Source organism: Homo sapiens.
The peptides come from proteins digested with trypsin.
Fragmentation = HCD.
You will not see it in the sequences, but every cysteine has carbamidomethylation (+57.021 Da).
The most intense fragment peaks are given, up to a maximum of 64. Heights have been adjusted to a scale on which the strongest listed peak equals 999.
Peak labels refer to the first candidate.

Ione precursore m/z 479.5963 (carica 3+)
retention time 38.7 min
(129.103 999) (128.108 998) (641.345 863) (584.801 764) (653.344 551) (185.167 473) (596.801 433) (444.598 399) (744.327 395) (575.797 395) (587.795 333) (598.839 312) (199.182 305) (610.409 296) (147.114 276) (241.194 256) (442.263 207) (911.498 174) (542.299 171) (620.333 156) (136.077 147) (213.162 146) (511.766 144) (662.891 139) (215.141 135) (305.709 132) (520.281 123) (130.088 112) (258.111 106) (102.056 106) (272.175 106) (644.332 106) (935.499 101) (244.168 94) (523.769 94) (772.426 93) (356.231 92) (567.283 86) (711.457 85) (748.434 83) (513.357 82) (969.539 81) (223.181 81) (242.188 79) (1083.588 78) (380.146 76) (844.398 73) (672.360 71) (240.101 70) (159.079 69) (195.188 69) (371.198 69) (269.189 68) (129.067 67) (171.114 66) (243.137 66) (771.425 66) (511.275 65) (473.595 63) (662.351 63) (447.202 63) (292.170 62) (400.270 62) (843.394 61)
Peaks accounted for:
mz,ion
147.114,y1
620.333,y5
748.434,y6
911.498,y7
520.281,y8 2+
584.801,y9 2+
641.345,y10 2+
269.189,b2
129.103,y1-H2O
130.088,y1-NH3
511.275,y8-H2O 2+
511.766,y8-NH3 2+
575.797,y9-H2O 2+
128.108,a1
241.194,a2
473.595,precursor-H2O 3+
371.198,internal-LEQ
102.056,Imm-E
136.077,Imm-Y
Possible sequences:
1) [+42.0106]-LLEQYKEESKK (prob. 99%)
Mods: acetylation on the N-terminus; Calculated mass: 1435.7559 Da; Precursor error: +7.8 ppm; Share of listed intensity explained: 46%; Observed mass: 1435.767 Da; Order not shown by the fragments: E7-K10